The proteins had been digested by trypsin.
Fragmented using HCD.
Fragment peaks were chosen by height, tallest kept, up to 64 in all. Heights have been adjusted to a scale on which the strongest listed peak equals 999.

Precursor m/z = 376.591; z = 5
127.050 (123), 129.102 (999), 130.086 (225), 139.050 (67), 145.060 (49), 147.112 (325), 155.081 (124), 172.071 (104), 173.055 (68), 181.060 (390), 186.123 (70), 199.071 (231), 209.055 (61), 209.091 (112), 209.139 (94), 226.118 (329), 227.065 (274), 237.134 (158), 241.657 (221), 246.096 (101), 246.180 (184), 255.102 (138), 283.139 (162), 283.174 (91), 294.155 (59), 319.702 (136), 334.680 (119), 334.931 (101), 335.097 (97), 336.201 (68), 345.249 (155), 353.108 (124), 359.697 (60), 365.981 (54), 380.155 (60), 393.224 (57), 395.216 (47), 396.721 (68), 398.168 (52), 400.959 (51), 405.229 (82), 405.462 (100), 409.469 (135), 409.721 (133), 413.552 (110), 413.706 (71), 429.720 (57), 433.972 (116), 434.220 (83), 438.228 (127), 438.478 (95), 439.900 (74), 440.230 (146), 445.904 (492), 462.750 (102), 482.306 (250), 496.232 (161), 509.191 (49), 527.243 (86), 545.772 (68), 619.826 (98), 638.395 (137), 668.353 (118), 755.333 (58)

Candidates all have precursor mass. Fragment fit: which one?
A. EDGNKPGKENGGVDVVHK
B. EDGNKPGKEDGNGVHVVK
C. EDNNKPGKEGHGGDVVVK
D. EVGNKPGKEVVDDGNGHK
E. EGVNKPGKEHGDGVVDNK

Answer: B, EDGNKPGKEDGNGVHVVK. The b and y ion matches total 9 for A, 14 for B, 4 for C, 1 for D and 1 for E.

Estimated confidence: secure, 99%
Fragment ions: 129.102 y1-H2O, 130.086 y1-NH3, 147.112 y1, 227.065 b2-H2O, 241.657 y4++, 246.180 y2, 283.174 internal KPG, 294.155 internal GVH, 319.702 y6++, 336.201 internal VHV, 345.249 y3, 393.224 internal GVHV, 396.721 y8-NH3++, 405.229 y8++, 413.552 y12+++, 413.706 b8++, 445.904 y13+++, 462.750 y9++, 482.306 y4, 527.243 internal PGKED, 619.826 y12++, 638.395 y6, 668.353 y13++